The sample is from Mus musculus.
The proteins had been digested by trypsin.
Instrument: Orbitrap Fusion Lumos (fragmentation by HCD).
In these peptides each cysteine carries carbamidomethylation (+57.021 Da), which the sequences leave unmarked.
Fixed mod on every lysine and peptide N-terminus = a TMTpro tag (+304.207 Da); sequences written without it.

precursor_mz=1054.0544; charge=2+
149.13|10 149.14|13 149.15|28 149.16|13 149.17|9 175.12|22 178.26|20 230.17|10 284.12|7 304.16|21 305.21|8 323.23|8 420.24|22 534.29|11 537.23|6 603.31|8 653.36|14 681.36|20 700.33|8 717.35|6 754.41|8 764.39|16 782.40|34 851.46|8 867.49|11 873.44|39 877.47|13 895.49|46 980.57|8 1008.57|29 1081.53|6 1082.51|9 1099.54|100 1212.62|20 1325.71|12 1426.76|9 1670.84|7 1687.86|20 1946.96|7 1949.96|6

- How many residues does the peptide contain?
  It contains 16 residues.

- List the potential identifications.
  DNFTLIPEGVNGIEER [secure]

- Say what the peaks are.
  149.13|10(?) 149.14|13(?) 149.15|28(?) 149.16|13(?) 149.17|9(?) 175.12|22(y1) 178.26|20(?) 230.17|10(?) 284.12|7(internal-PEG) 304.16|21(y2) 305.21|8(whole tag) 323.23|8(?) 420.24|22(b1) 534.29|11(b2) 537.23|6(?) 603.31|8(y5) 653.36|14(a3) 681.36|20(b3) 700.33|8(y6-NH3) 717.35|6(y6) 754.41|8(a4) 764.39|16(b4-H2O) 782.40|34(b4) 851.46|8(?) 867.49|11(a5) 873.44|39(y8) 877.47|13(b5-H2O) 895.49|46(b5) 980.57|8(a6) 1008.57|29(b6) 1081.53|6(y10-H2O) 1082.51|9(y10-NH3) 1099.54|100(y10) 1212.62|20(y11) 1325.71|12(y12) 1426.76|9(y13) 1670.84|7(y15-NH3) 1687.86|20(y15) 1946.96|7(?) 1949.96|6(?)

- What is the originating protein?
  Dihydropyrimidinase-related protein 1 (Crmp1, P97427), residues 346 to 361 (shared; other genes: 1).

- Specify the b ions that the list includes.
  b1, b2, b3, b4, b5 and b6.